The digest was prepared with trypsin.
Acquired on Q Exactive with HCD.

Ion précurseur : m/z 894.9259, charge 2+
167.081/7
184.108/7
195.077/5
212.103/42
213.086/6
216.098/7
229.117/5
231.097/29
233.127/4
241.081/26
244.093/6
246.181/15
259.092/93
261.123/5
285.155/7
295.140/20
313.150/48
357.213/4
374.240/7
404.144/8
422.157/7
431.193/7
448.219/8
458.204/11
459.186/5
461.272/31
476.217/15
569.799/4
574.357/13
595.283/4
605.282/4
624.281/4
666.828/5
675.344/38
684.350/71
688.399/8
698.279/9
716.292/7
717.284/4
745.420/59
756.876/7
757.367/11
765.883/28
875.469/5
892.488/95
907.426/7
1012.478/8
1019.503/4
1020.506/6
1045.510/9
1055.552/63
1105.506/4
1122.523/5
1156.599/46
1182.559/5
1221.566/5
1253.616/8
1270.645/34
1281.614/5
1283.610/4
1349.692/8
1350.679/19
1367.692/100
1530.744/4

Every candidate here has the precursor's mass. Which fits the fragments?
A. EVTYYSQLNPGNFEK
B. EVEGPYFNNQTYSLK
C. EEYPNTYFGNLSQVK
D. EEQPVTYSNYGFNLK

EEYPNTYFGNLSQVK, listed as C.

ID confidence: 99%
Marked peaks:
m/z 184.108: int. PN-CO
m/z 212.103: int. PN
m/z 216.098: int. NT
m/z 231.097: a2+
m/z 233.127: int. YP-CO
m/z 241.081: b2-H2O+
m/z 246.181: y2+
m/z 259.092: b2+
m/z 261.123: int. YP
m/z 285.155: int. GNL
m/z 295.140: int. PNT-H2O
m/z 313.150: int. PNT
m/z 357.213: y3-NH3+
m/z 374.240: y3+
m/z 404.144: b3-H2O+
m/z 422.157: b3+
m/z 461.272: y4+
m/z 476.217: int. YPNT
m/z 569.799: y10-H2O++
m/z 574.357: y5+
m/z 675.344: y12-H2O++
m/z 684.350: y12++
m/z 688.399: y6+
m/z 716.292: b6-H2O+
m/z 745.420: y7+
m/z 756.876: y13-H2O++
m/z 757.367: y13-NH3++
m/z 765.883: y13++
m/z 875.469: y8-NH3+
m/z 892.488: y8+
m/z 1055.552: y9+
m/z 1156.599: y10+
m/z 1253.616: y11-NH3+
m/z 1270.645: y11+
m/z 1349.692: y12-H2O+
m/z 1350.679: y12-NH3+
m/z 1367.692: y12+